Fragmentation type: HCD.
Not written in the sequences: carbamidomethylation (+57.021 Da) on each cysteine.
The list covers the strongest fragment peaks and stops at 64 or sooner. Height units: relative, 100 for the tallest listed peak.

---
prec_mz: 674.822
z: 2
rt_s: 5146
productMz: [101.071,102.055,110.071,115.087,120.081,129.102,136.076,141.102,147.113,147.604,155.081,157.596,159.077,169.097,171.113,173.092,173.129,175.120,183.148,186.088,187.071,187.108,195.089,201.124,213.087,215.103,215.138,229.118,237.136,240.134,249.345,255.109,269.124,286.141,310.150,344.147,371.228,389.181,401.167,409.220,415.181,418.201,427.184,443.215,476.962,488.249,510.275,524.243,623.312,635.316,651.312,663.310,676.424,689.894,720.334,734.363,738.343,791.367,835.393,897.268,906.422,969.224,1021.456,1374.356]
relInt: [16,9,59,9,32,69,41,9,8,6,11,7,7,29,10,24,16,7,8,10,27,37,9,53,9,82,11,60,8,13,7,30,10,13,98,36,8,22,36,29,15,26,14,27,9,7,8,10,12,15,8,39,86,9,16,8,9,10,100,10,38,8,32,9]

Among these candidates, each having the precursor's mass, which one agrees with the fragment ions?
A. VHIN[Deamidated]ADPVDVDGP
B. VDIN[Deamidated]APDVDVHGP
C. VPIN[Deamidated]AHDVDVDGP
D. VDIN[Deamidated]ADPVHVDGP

Candidate B.

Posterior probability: 99%
Fragment matches:
110.071  immonium H
155.081  y2-H2O
173.092  y2
187.108  a2
215.103  b2
310.150  y3
344.147  int. DIN[Deamidated]
409.220  y4
415.181  int. DIN[Deamidated]A
418.201  y8++
427.184  int. PDVD
443.215  b4
524.243  y5
623.312  y6
663.310  int. PDVDVH
720.334  y7-H2O
738.343  y7
835.393  y8
906.422  y9
1021.456  y10